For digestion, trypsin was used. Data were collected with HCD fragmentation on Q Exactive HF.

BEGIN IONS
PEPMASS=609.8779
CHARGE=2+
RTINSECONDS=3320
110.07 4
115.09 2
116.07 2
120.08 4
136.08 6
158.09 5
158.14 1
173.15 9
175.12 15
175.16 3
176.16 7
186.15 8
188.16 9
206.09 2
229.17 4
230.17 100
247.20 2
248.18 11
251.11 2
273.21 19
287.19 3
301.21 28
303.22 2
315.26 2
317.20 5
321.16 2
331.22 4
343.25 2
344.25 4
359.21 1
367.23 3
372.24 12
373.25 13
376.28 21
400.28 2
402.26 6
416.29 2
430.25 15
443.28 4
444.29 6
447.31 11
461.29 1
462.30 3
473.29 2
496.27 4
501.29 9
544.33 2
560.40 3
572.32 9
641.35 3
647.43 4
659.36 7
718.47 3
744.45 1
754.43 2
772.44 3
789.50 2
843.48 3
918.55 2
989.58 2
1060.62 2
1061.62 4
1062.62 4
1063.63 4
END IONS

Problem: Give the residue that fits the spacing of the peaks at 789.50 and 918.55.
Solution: The separation is 129.05, consistent with glutamate (E) at residue mass 129.04.

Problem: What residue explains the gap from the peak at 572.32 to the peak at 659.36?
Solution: Here the gap is 87.04, a match for serine (S) with its residue mass of 87.03.

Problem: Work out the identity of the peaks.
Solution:
* 230.17 = cleaved tag
* 273.21 = a1
* 301.21 = b1
* 376.28 = y1
* 402.26 = a2
* 430.25 = b2
* 447.31 = y2
* 473.29 = a3
* 501.29 = b3
* 544.33 = a4
* 560.40 = y3
* 572.32 = b4
* 641.35 = b5-H2O
* 647.43 = y4
* 659.36 = b5
* 718.47 = y5
* 744.45 = a6
* 754.43 = b6-H2O
* 772.44 = b6
* 789.50 = y6
* 843.48 = b7
* 918.55 = y7

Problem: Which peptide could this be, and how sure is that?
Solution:
#1 [+229.1629]-AEAASLAK[+229.1629] (high)

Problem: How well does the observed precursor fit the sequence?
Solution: Taking 609.8765 as the calculated m/z, the error equals +2.2 ppm.

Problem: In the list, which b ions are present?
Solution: b1, b2, b3, b4, b5, b6 and b7.

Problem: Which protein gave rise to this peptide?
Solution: Uncharacterized protein (EMIHUDRAFT_457781, R1EMW7), residues 324 to 331; number of other genes with the same peptide: 1.